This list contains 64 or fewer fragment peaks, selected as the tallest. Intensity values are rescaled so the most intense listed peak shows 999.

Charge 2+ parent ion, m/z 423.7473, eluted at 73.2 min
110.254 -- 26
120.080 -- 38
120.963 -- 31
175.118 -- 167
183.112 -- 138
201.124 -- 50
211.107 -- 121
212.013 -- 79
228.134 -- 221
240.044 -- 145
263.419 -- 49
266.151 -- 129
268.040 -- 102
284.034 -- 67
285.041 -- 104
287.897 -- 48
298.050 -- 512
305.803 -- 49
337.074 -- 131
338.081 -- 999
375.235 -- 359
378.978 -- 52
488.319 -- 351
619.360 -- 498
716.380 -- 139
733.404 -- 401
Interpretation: LNMSIIR (0.95)
Mods: none | Calculated monoisotopic mass: 845.4793 Da | Precursor mass error: +0.9 ppm | Explained intensity: 38% | Bonds covered: 4 of 6 | Order not fixed by the main ion series: S4-I6
Peak assignments: 175.118 y1, 211.107 b2-17, 228.134 b2, 488.319 y4, 619.360 y5, 716.380 y6-17, 733.404 y6

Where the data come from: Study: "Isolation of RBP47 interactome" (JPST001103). Source organism: Arabidopsis thaliana. Experimental condition: material: leaf; extract: anti-GFP immunoprecipitate, on-bead tryptic digest. The protease used was trypsin. For these measurements the instrument was LTQ Orbitrap.